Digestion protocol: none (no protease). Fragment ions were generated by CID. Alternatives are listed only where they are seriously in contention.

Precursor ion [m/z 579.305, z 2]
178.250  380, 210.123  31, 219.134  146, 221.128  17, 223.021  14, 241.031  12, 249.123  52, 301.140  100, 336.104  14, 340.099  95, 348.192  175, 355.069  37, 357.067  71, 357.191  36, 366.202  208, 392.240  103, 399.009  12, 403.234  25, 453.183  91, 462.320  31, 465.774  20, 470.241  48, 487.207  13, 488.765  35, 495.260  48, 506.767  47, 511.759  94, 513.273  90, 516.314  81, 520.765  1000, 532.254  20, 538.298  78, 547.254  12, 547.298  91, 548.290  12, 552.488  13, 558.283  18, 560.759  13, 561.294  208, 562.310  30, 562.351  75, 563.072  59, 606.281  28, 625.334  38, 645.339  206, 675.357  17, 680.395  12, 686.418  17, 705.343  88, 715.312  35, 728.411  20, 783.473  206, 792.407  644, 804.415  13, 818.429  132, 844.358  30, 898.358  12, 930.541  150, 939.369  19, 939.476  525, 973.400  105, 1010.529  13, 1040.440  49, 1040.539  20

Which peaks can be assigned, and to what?
219.13,y2+
366.20,y3+
513.27,y4+
532.25,b4+
645.34,b5+
792.41,b6+
939.48,b7+
470.24,b7++
520.77,b8++
348.19,y3-H2O+
495.26,y4-H2O+
728.41,b6-CH4SO+
511.76,b8-H2O++
221.13,internal FT-CO
249.12,internal FT

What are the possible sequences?
RVM(+15.99)ELFFTV
Confidence: 0.99

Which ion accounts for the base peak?
m/z 520.765, ion b8++, the first 8 residues (RVMELFFT), charge 2+.

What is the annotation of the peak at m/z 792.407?
m/z: 792.407 | Ion: b6+ | Description: the first 6 residues (RVMELF), charge 1+